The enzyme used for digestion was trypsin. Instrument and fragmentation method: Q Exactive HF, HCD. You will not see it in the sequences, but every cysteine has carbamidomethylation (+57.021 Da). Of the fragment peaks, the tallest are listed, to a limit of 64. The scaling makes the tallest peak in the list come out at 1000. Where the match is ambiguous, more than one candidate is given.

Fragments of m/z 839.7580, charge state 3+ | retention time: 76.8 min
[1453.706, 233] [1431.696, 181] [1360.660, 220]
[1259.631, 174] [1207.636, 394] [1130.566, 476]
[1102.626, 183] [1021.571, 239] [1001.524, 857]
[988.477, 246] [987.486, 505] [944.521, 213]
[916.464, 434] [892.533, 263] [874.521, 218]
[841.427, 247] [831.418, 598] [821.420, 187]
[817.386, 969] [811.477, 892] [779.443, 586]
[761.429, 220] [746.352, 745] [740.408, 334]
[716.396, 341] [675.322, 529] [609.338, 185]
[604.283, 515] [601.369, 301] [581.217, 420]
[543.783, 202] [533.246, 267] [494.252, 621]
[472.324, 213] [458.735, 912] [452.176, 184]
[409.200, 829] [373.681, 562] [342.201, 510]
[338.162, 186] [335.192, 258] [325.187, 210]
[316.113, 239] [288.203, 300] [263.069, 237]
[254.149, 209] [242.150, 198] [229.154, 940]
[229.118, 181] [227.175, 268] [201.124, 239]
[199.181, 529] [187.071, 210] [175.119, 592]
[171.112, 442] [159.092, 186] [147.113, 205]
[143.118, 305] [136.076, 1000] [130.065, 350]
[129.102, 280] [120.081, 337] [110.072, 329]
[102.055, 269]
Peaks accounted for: 102.055 imm(E) | 110.072 imm(H) | 143.118 internal AV-CO | 171.112 internal AV | 175.119 y1 | 187.071 internal EG | 199.181 internal IL-CO | 201.124 internal ID-CO | 227.175 internal IL | 229.118 internal ID | 242.150 internal AAV | 288.203 y2 | 316.113 internal EEG | 338.162 b7 2+ | 373.681 b8 2+ | 409.200 b9 2+ | 458.735 b10 2+ | 472.324 y4 | 494.252 b11 2+ | 533.246 b5 | 543.783 b12 2+ | 601.369 y5 | 604.283 b6 | 675.322 b7 | 716.396 y6 | 746.352 b8 | 817.386 b9 | 831.418 y7 | 916.464 b10 | 987.486 b11 | 1001.524 y9 | 1130.566 y10 | 1360.660 y12 | 1431.696 y13
Match: HN[Ammonia-loss]ALNAAAAVAVATEEGIDDEAILR
Chance of being right: 35%
Lower-ranked matches: HNALN[Ammonia-loss]AAAAVAVATEEGIDDEAILR - 35%; something else - 30%
Positional isomers that this scan does not fully resolve.